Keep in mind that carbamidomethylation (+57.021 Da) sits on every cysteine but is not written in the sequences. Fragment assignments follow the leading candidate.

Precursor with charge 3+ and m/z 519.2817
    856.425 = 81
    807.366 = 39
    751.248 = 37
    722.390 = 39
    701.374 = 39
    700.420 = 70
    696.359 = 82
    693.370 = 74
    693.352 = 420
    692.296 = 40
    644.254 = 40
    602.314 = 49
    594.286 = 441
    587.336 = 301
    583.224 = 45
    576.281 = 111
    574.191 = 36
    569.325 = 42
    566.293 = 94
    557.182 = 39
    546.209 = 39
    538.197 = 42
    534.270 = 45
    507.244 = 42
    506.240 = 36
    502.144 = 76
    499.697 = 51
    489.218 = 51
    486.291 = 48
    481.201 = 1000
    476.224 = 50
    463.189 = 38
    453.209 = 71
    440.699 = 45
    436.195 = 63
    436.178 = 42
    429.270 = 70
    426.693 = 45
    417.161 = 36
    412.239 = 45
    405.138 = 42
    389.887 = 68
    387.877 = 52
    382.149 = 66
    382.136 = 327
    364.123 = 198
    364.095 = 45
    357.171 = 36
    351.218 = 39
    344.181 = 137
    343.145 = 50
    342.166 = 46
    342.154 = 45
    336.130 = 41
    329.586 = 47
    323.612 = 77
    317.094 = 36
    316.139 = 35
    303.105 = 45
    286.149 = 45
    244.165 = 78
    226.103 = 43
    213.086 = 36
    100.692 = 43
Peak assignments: 244.165 = y2; 486.291 = y4; 587.336 = y5; 700.420 = y6; 382.136 = b3; 481.201 = b4; 594.286 = b5; 693.352 = b6; 856.425 = b7; 569.325 = y5-H2O; 364.123 = b3-H2O; 463.189 = b4-H2O; 576.281 = b5-H2O; 696.359 = b12-H2O++; 453.209 = a4; 566.293 = a5; 344.181 = internal-LTE; 507.244 = internal-YLTE
Possible sequences:
1) EDHVIVYLTEIPK [0.50]
2) EDHVLVYLTEIPK [0.50]
Observed mass: 1554.823 Da

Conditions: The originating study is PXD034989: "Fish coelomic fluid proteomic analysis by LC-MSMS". Protein cleavage by trypsin. Run on timsTOF Pro.